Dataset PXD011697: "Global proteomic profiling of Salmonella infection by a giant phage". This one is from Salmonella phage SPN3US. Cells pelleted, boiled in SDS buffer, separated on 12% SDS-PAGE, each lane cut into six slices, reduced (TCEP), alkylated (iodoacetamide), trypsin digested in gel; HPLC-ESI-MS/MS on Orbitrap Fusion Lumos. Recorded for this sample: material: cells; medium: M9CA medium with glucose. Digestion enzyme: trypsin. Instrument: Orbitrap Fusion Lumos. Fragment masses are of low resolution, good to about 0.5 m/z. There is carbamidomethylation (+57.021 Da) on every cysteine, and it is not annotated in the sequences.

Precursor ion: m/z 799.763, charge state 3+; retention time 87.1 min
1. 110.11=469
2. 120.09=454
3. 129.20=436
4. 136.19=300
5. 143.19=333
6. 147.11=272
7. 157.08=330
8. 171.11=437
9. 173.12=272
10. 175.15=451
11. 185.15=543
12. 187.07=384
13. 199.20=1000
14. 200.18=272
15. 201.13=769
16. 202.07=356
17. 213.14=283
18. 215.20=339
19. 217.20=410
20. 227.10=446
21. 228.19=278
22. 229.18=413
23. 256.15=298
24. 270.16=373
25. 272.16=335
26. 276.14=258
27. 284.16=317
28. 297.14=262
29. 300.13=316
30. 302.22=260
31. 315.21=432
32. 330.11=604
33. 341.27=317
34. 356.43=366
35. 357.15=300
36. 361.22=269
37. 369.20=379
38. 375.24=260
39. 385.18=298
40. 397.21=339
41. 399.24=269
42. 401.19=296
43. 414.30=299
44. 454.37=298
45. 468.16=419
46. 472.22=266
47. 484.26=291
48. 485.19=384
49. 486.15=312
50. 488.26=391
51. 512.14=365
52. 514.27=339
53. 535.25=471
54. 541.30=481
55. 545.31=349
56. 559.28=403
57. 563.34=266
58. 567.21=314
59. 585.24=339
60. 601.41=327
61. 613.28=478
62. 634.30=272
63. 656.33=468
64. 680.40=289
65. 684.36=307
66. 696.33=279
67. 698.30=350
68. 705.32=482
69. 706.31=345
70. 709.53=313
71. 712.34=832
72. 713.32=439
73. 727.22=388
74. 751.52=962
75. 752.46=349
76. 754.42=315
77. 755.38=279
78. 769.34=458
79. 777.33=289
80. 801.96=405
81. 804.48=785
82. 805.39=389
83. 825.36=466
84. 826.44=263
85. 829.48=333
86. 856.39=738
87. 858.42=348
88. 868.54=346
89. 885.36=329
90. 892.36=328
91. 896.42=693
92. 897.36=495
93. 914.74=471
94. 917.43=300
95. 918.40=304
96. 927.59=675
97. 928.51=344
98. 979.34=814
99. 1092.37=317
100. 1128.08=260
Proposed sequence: NSIAEFKPEIVFHMAAQPLVR
Confidence in the match: highly likely, 90%
Close rivals: HIYAQVIAPNGSEVLVAASTVEK picked at isotope +1 (less likely, 5%)
Different peptides fit this precursor.
PTMs: none; Elemental formula: C110H173N29O29S; Bond coverage: 8 of 20; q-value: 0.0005
Interpreted peaks, assuming the first: 110.11 is imm. H, 120.09 is imm. F, 175.15 is y1, 256.15 is y2-18, 297.14 is b3-18, 315.21 is b3, 484.26 is y4, 585.24 is y10^2, 754.42 is y7, 804.48 is y14^2, 868.54 is y15^2, 885.36 is y8